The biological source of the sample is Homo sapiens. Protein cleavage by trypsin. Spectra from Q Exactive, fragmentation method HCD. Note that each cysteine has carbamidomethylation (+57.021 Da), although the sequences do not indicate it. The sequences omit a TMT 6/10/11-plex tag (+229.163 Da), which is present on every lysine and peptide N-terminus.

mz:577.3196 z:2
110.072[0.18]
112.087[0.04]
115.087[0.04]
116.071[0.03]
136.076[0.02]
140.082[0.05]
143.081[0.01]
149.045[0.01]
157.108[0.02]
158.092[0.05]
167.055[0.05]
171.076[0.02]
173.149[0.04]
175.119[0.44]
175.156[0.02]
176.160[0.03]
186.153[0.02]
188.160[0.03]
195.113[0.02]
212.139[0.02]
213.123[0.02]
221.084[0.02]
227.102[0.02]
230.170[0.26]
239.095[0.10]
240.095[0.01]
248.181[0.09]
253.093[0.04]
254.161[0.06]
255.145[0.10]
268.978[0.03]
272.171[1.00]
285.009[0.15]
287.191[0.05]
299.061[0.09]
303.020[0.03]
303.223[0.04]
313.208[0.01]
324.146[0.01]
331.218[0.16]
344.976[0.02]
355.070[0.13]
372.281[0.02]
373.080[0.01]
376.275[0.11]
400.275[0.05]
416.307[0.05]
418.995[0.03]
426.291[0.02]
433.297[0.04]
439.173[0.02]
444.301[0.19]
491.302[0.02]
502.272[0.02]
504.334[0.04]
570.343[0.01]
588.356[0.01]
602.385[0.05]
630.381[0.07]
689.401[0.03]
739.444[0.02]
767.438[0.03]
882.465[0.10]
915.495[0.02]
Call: TLWHDPR
Confidence in the match: 0.95
Formula: C50[13C]4H81N14[15N]O13 | Calculated mass: 1152.6243 Da | Backbone bonds with an ion: 6 of 6 | Observed mass: 1152.625 Da | Residues whose order the peaks leave open: none
Peak annotations: 110.072: imm(H), 112.087: imm(R-NH3), 157.108: y(1)-H2O, 158.092: y(1)-NH3, 175.119: y(1), 230.170: whole tag, 253.093: int(HD), 254.161: y(2)-H2O, 255.145: y(2)-NH3, 272.171: y(2), 303.223: a(1), 324.146: int(WH), 331.218: b(1), 416.307: a(2), 426.291: b(2)-H2O, 439.173: int(WHD), 444.301: b(2), 602.385: a(3), 630.381: b(3), 739.444: a(4), 767.438: b(4), 882.465: b(5)